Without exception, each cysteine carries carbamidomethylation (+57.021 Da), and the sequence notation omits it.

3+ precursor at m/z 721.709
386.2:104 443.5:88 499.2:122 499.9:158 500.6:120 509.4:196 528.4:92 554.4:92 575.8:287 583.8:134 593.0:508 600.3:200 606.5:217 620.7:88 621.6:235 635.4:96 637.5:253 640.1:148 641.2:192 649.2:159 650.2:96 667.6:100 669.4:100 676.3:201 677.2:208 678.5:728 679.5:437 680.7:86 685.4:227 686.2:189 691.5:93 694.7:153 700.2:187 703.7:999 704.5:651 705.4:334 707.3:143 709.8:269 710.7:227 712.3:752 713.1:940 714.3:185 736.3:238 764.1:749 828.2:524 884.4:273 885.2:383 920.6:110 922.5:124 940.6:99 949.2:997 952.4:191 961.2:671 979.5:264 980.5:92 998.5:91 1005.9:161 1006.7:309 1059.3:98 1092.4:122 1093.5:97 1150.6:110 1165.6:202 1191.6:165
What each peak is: 509.4 = y4, 736.3 = y6, 922.5 = y8, 979.5 = y9, 1165.6 = y11, 640.1 = y12^2, 961.2 = y18^2, 641.2 = y18^3, 998.5 = b9, 499.9 = b9^2, 528.4 = b10^2, 593.0 = b11^2, 621.6 = b12^2, 764.1 = b15^2, 828.2 = b16^2, 884.4 = b17^2, 949.2 = b18^2, 1005.9 = b19^2, 583.8 = y11^2 or b11-H2O^2
Match: IEPHHTAVLGEGDAVQLENK[+6.0201]
ID confidence: almost certain, 99%
Mods: a heavy SILAC label on K20; Calculated mass: 2162.1063 Da; Cleavages seen: 12 of 19; From protein: Pirin (Pir, Q9D711); Location: 212-231; Organism: Mus musculus

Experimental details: The specimen is from Mus musculus. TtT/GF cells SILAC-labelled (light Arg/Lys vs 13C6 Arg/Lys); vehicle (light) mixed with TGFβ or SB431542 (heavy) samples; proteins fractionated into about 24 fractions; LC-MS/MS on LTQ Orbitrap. Conditions of this sample: strain: TtT/GF; material: cultured cells; silac mix: vehicle (light) and SB431542 TGFβ receptor I inhibitor (heavy); fraction: fraction 5. Digestion was done with trypsin. Acquired on LTQ Orbitrap. Fragments were measured at unit resolution, so match them within 0.5 m/z.